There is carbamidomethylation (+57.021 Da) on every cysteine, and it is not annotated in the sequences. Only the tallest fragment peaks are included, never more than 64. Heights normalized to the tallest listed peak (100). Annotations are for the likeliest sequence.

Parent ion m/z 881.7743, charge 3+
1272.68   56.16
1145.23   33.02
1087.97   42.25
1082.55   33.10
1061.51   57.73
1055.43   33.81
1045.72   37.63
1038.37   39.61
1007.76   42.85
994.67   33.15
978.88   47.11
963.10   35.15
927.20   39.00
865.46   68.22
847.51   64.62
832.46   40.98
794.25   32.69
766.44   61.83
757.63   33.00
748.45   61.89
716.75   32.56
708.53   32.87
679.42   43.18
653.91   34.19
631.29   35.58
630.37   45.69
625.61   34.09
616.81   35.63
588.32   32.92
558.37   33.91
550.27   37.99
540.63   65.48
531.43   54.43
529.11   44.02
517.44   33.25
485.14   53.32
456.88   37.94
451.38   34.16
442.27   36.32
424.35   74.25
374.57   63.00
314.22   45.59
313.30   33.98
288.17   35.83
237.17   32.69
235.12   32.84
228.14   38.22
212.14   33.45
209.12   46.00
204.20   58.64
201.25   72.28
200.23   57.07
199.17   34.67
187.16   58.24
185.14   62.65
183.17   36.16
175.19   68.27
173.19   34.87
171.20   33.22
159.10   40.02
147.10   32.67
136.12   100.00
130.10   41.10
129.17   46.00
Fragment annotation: 147.10 (y1 +K), 204.20 (y2 +G), 517.44 (y5 +LSI), 630.37 (y6 +L), 1272.68 (y12), 209.12 (b2 +HA), 550.27 (b5 +NNL), 679.42 (b6 +E), 766.44 (b7 +S), 865.46 (b8 +V), 1007.76 (b18++), 129.17 (y1-H2O), 136.12 (immonium Y)
Rank 1: HANNLESVLTYEGTSEMHLLSIGK
Probability correct: 99%
Mass error: +0.0 ppm | Bonds covered: 10 of 23 | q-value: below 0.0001 | From protein: Acyl CoA dehydrogenase (MSMEI_6506, I7GBF0)

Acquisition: Taxon: Mycolicibacterium smegmatis. Conditions of this sample: material: whole cells; medium: Middlebrook 7H9; time: mid-exponential phase (OD600 0.8); genotype: wild type. Proteins were digested with trypsin. Instrument used: Orbitrap Fusion. Fragment m/z values are accurate only to about 0.5.